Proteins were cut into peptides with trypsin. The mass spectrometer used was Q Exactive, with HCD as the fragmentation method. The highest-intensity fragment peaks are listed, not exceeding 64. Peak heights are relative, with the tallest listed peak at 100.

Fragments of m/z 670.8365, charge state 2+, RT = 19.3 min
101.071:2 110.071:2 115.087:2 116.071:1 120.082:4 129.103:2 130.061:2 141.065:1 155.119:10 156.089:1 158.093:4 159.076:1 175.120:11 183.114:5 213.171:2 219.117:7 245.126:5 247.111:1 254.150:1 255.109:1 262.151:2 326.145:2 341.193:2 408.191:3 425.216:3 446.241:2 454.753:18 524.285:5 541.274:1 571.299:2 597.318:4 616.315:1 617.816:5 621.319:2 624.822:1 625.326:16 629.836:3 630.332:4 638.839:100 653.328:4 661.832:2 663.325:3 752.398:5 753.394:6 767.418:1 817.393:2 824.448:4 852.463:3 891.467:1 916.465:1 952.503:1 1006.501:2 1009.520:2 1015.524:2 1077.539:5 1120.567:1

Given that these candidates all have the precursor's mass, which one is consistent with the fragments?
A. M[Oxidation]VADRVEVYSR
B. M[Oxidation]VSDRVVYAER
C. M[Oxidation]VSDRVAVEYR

Candidate A.

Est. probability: 99%
Annotated peaks: 175.120: y1, 262.151: y2, 425.216: y3, 524.285: y4, 653.328: y5, 752.398: y6, 454.753: y7++, 597.318: y10++, 247.111: b2, 817.393: b7, 916.465: b8, 158.093: y1-NH3, 245.126: y2-NH3, 408.191: y3-NH3, 891.467: y7-NH3, 446.241: y7-NH3++, 1006.501: y8-NH3, 1077.539: y9-NH3, 183.114: b2-CH4SO, 254.150: b3-CH4SO, 753.394: b7-CH4SO, 852.463: b8-CH4SO, 1015.524: b9-CH4SO, 219.117: a2, 638.839: precursor-CH4SO++, 661.832: precursor-H2O++